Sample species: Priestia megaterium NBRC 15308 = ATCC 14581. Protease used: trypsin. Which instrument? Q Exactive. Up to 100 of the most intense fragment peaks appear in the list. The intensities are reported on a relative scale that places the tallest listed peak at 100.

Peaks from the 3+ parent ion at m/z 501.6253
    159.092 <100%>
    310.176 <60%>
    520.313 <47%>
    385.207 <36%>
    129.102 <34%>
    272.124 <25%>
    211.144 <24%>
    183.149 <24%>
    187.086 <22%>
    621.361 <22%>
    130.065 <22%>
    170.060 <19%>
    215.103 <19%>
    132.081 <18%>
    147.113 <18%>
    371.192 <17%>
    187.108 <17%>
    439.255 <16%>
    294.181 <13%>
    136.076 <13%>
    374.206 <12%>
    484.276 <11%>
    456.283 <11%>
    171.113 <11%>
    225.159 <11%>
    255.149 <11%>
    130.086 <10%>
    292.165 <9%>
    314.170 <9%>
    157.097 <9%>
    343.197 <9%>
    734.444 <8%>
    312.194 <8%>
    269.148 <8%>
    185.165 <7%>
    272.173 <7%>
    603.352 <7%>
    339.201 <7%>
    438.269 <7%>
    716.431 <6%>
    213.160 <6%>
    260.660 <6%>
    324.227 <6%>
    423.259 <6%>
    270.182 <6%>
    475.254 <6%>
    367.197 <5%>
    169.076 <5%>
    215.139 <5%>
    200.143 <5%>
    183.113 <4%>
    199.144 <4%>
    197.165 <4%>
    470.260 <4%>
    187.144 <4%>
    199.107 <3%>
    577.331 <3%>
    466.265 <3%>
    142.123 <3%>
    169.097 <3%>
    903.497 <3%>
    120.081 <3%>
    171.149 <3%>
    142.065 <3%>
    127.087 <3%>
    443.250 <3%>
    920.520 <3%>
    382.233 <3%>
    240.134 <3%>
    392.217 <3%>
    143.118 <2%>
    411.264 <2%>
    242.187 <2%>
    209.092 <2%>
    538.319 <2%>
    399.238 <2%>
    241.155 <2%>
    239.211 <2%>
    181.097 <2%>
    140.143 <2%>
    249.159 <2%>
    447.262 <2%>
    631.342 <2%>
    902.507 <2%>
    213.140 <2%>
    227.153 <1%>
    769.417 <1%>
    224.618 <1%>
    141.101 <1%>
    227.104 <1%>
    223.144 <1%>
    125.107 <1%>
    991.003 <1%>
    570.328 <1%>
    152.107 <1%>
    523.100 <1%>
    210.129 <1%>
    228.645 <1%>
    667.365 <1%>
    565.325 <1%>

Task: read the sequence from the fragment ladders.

Precursor m/z 501.6253 at 3+ works out to 1501.854 Da neutral mass.

y ions in order from the C-terminus, measured from water plus a proton (19.018):
y1 147.113: +128.095 = K
y2 310.176: +163.063 = Y
y3 423.259: +113.083 = L/I
y4 520.313: +97.054 = P
y5 621.361: +101.048 = T
y6 734.444: +113.083 = L/I
y7 920.520: +186.076 = W
MH+ - last y ion: 582.34 = an unresolved gap

b series, reading in from the N-terminus, initial value a proton (1.007):
b2 171.113: +170.106 = a gap that fits A + V, or G + L/I (order open)
b3 270.182: +99.069 = V
b4 385.207: +115.025 = D
b5 484.276: +99.069 = V
b7 769.417: +285.141 = a gap that fits E + R, or V + W (order open)

Between the cleavages of b 484.276 and y 920.520, by the precursor mass: 99.07 = V

Result: [170.106]VDVVWLTPLYK, incomplete where a mass is shown. L is written for L/I.

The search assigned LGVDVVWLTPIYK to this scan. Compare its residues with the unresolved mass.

LG weighs 170.106, for the gap of 170.106.
Total: 1501.854 Da calculated, 1501.854 Da from the precursor.

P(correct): 99%
Peak annotations: 129.10 is y1-H2O, 130.09 is y1-NH3, 136.08 is Y immonium, 143.12 is a2, 147.11 is y1, 157.10 is internal-GV, 159.09 is W immonium, 171.11 is b2, 171.15 is internal-VV-CO, 181.10 is internal-TP-H2O, 183.15 is internal-PI-CO, 187.11 is internal-VD-CO, 187.14 is internal-LT-CO, 199.11 is internal-TP, 199.14 is internal-VV, 211.14 is internal-PI, 215.10 is internal-VD, 215.14 is internal-LT, 242.19 is a3, 260.66 is y4^2, 270.18 is b3, 272.12 is internal-GVD, 292.17 is y2-H2O, 294.18 is internal-LTP-H2O, 310.18 is y2, 312.19 is internal-LTP, 314.17 is internal-VDV, 367.20 is b4-H2O, 371.19 is internal-GVDV, 374.21 is internal-PIY, 385.21 is b4, 399.24 is internal-VWL, 423.26 is y3, 456.28 is a5, 466.27 is b5-H2O, 475.25 is internal-TPIY, 484.28 is b5, 520.31 is y4, 603.35 is y5-H2O, 621.36 is y5, 716.43 is y6-H2O, 734.44 is y6, 769.42 is b7, 902.51 is y7-H2O, 903.50 is y7-NH3, 920.52 is y7